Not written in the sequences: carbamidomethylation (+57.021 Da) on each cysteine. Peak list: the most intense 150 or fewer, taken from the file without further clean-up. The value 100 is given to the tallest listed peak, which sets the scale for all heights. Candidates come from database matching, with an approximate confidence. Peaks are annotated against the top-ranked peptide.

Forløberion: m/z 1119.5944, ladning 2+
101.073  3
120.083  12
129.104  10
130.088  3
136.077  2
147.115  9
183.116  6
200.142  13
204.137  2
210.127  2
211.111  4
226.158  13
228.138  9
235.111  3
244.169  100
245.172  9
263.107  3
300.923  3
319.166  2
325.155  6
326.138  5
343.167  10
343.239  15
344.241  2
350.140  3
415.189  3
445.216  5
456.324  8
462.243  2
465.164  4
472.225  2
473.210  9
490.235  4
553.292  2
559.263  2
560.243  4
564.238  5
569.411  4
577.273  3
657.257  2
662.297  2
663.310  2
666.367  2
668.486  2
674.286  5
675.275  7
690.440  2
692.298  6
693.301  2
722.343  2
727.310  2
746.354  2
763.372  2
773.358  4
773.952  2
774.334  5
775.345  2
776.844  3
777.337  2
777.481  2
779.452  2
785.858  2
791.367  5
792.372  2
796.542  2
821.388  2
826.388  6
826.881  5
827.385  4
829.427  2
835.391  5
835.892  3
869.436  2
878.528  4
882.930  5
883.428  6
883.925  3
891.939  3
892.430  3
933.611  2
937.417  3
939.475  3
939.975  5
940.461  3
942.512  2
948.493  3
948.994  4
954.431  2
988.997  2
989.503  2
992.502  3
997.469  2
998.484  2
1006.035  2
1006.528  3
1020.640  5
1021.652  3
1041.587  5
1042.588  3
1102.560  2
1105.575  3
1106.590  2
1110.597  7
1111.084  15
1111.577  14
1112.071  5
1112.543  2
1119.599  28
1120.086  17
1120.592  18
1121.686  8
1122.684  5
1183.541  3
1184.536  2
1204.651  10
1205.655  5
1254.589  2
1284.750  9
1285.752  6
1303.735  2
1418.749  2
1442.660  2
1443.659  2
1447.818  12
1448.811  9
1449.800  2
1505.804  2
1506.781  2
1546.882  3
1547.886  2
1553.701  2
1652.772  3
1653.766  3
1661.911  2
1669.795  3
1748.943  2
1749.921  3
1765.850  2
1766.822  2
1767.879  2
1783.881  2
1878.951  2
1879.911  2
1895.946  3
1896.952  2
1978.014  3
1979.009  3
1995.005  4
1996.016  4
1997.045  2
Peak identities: y1 at 147.12; y2 at 244.17; y3 at 343.24; y4 at 456.32; y5 at 569.41; y6 at 668.49; y7 at 796.54; y8 at 933.61; y9 at 1020.64; y10 at 1121.69; y11 at 1284.75; y12 at 1447.82; y13 at 1546.88; y13++ at 773.95; y14 at 1661.91; y15 at 1748.94; y17++ at 1006.04; b2 at 228.14; b3 at 343.17; b4 at 490.24; b5 at 577.27; b6 at 692.30; b7 at 791.37; b8 at 954.43; b13++ at 785.86; b14++ at 835.39; b15++ at 891.94; b16 at 1895.95; b17 at 1995.01; y1-H2O at 129.10; y1-NH3 at 130.09; y2-H2O at 226.16; b2-H2O at 210.13; b2-NH3 at 211.11; b3-H2O at 325.16; b3-NH3 at 326.14; b4-H2O at 472.23; b4-NH3 at 473.21; b5-H2O at 559.26; b5-NH3 at 560.24; b6-H2O at 674.29; b6-NH3 at 675.28; b7-H2O at 773.36; b7-NH3 at 774.33; b8-NH3 at 937.42; b13-H2O++ at 776.84; b14-H2O++ at 826.39; b15-NH3 at 1765.85; b15-H2O++ at 882.93; b15-NH3++ at 883.43; b16-H2O++ at 939.48; b17-H2O++ at 989.00; a1 at 101.07; a2 at 200.14; a4 at 462.24; a7 at 763.37; parent-H2O++ at 1110.60; parent-NH3++ at 1111.08; parent++ at 1119.60; FS internal at 235.11; DF internal at 263.11; DFS internal at 350.14; imm(F) at 120.08; imm(Y) at 136.08; y2 M+1 at 245.17; y3 M+1 at 344.24; b6 M+1 at 693.30; b7 M+1 at 792.37; b14++ M+1 at 835.89; b15-NH3++ M+1 at 883.93; b16-H2O++ M+1 at 939.98; b17-H2O++ M+1 at 989.50; y17++ M+1 at 1006.53; y9 M+1 at 1021.65; parent-NH3++ M+1 at 1111.58; parent-NH3++ M+2 at 1112.07; y10 M+1 at 1122.68; y11 M+1 at 1285.75; y12 M+1 at 1448.81; y13 M+1 at 1547.89; b16 M+1 at 1896.95; b17 M+1 at 1996.02
Best candidate: QVDFSDVYYTSHQVILVPK
Confidence in the match: near certain, 99%
Modified residues: none | Monoisotopic mass: 2237.1368 Da | Precursor error: +16.7 ppm | Share of listed intensity explained: 71%

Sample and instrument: The protease used was trypsin. Acquisition: HCD on Q Exactive HF-X.